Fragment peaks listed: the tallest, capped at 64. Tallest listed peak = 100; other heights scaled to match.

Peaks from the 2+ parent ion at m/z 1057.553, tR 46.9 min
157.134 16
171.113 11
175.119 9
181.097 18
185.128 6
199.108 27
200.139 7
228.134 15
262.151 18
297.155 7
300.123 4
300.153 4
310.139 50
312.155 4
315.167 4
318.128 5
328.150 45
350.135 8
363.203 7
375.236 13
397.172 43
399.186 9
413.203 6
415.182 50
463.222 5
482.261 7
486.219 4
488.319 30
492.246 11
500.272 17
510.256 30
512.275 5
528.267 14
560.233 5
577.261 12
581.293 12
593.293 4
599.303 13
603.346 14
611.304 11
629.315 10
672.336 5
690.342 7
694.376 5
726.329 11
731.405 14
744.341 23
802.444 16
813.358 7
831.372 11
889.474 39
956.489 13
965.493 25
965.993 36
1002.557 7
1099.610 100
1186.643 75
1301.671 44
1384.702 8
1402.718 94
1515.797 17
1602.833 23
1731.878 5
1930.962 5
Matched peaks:
- y10+, 1099.610
- y13+, 1402.718
- y11+, 1186.643
- int. PTE-H2O, 310.139
- int. PTES, 415.182
- int. PTE, 328.150
- y12+, 1301.671
- y8+, 889.474
- y18++ M+1, 965.993
- y4+, 488.319
- int. PT, 199.108
- y18++, 965.493
- y15+, 1602.833
- y2+, 262.151
- int. PT-H2O, 181.097
- y14+, 1515.797
- a2+, 157.134
- y7+, 802.444
- int. PTESI, 528.267
- y6+, 731.405
- y5+, 603.346
- y18-H2O++, 956.489
- y3+, 375.236
- b6+, 599.303
- b6-H2O+, 581.293
- int. PT-CO, 171.113
- int. PTESIT, 629.315
- y1+, 175.119
- y13-H2O+, 1384.702
- y9+, 1002.557
- b2+, 185.128
- int. DSPI, 413.203
- y16+, 1731.878
- b7-H2O+, 694.376
- b5+, 512.275
- int. TES, 318.128
ID: AIPTESITDSPISAQDLLSR (confidence 99%)
Modified residues: none
Calculated monoisotopic mass: 2113.0903 Da
Intensity explained: 76%
Bonds covered: 17 of 19
Residues whose order the peaks leave open: A1-I2, P3-T4

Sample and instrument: The sample: run type: standard. Spectra were acquired by HCD fragmentation. No biological sample was used; the peptides were synthesised.